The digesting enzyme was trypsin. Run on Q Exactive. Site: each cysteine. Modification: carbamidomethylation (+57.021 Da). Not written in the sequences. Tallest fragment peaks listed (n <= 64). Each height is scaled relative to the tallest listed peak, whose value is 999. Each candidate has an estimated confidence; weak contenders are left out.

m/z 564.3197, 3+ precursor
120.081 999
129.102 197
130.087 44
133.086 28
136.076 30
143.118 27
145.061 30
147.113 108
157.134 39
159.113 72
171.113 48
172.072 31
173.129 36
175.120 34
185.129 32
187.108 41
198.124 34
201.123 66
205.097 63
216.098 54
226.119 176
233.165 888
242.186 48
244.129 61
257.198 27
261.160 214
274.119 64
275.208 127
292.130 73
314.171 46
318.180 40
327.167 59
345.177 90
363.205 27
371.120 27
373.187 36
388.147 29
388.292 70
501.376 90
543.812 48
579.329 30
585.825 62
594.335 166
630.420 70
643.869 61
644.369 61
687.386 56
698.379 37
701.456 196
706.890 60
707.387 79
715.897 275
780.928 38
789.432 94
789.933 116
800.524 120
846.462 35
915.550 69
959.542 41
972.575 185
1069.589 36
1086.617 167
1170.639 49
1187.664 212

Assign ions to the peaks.
120.081 imm F, 129.102 y1-18, 130.087 y1-17, 143.118 int VA-28, 145.061 int GS, 147.113 y1, 159.113 int SV-28, 171.113 int VA, 172.072 int NG, 173.129 int VT-28, 187.108 int SV, 201.123 int VT, 205.097 int FG, 216.098 int TN, 226.119 int GSV-18, 233.165 a2, 242.186 int LK, 244.129 int GSV, 257.198 y2-18, 261.160 b2, 274.119 int FGS-18, 275.208 y2, 292.130 int FGS, 314.171 int AEL, 318.180 b3, 345.177 int GSVT, 388.147 int TNGD, 388.292 y3, 501.376 y4, 543.812 y10^2+, 585.825 y11-17^2+, 594.335 y11^2+, 630.420 y5, 643.869 y12^2+, 644.369 y12^2+ isotope, 687.386 y13^2+, 701.456 y6, 706.890 y14-18^2+, 707.387 y14-17^2+, 715.897 y14^2+, 789.432 y15^2+, 789.933 y15^2+ isotope, 800.524 y7, 915.550 y8, 972.575 y9, 1069.589 y10-17, 1086.617 y10, 1170.639 y11-17, 1187.664 y11

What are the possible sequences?
LFGSVTNGDVAELLKK
Est. probability: 0.99